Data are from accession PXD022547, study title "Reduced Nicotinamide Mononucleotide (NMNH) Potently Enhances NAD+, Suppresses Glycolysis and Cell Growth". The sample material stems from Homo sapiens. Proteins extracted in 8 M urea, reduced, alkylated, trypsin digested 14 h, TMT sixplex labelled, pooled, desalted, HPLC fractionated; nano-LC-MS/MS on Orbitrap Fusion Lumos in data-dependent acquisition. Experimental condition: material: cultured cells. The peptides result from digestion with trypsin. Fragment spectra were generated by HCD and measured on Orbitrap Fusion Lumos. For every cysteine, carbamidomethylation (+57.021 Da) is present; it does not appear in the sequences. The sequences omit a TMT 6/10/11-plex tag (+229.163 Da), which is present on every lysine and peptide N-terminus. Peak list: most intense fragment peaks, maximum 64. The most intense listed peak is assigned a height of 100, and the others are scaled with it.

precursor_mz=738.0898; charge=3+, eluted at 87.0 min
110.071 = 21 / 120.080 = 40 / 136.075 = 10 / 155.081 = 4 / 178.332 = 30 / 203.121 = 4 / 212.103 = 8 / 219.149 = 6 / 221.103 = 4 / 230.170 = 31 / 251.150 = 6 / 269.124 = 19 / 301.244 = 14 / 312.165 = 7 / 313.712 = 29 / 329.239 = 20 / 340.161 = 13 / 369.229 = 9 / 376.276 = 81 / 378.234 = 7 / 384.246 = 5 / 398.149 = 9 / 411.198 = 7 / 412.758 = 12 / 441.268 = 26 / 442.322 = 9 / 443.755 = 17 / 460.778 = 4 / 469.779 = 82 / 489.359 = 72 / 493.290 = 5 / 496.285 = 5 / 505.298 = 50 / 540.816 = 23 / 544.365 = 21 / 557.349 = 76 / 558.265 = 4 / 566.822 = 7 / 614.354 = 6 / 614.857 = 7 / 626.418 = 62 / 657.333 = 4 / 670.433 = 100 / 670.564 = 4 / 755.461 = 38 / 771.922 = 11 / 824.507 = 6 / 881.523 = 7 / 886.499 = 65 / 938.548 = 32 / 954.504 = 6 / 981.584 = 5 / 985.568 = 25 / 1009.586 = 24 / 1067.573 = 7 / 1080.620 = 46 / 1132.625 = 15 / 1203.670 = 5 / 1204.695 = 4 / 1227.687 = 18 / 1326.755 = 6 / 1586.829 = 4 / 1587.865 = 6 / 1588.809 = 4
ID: VIDLPGGGAAFVMEHLK
Probability correct: 99%
Modifications: only the fixed ones; Elemental formula: C96[13C]8H168N22[15N]2O26S; Theoretical neutral mass: 2211.2491 Da; Mass error: -0.7 ppm; Intensity explained: 74%; Bond coverage: 15 of 16; From protein: Fructosamine-3-kinase (FN3K, Q9H479); Position in protein: 76-92; Neutral mass: 2211.248 Da
Fragment annotation:
110.071 = 21 H immonium / 120.080 = 40 F immonium / 136.075 = 10 n/a / 155.081 = 4 internal PG / 178.332 = 30 n/a / 203.121 = 4 n/a / 212.103 = 8 internal PGG / 219.149 = 6 n/a / 221.103 = 4 n/a / 230.170 = 31 intact tag / 251.150 = 6 internal HL / 269.124 = 19 internal PGGG / 301.244 = 14 a1 / 312.165 = 7 n/a / 313.712 = 29 y3²⁺ / 329.239 = 20 b1 / 340.161 = 13 internal PGGGA / 369.229 = 9 y4-H2O²⁺ / 376.276 = 81 y1 / 378.234 = 7 y4²⁺ / 384.246 = 5 n/a / 398.149 = 9 internal MEH / 411.198 = 7 internal PGGGAA / 412.758 = 12 n/a / 441.268 = 26 n/a / 442.322 = 9 b2 / 443.755 = 17 y5²⁺ / 460.778 = 4 n/a / 469.779 = 82 n/a / 489.359 = 72 y2 / 493.290 = 5 y6²⁺ / 496.285 = 5 n/a / 505.298 = 50 n/a / 540.816 = 23 n/a / 544.365 = 21 n/a / 557.349 = 76 b3 / 558.265 = 4 n/a / 566.822 = 7 y7²⁺ / 614.354 = 6 n/a / 614.857 = 7 n/a / 626.418 = 62 y3 / 657.333 = 4 n/a / 670.433 = 100 b4 / 670.564 = 4 n/a / 755.461 = 38 y4 / 771.922 = 11 y13²⁺ / 824.507 = 6 b6 / 881.523 = 7 b7 / 886.499 = 65 y5 / 938.548 = 32 b8 / 954.504 = 6 n/a / 981.584 = 5 n/a / 985.568 = 25 y6 / 1009.586 = 24 b9 / 1067.573 = 7 n/a / 1080.620 = 46 b10 / 1132.625 = 15 y7 / 1203.670 = 5 y8 / 1204.695 = 4 n/a / 1227.687 = 18 b11 / 1326.755 = 6 b12 / 1586.829 = 4 b14 / 1587.865 = 6 n/a / 1588.809 = 4 n/a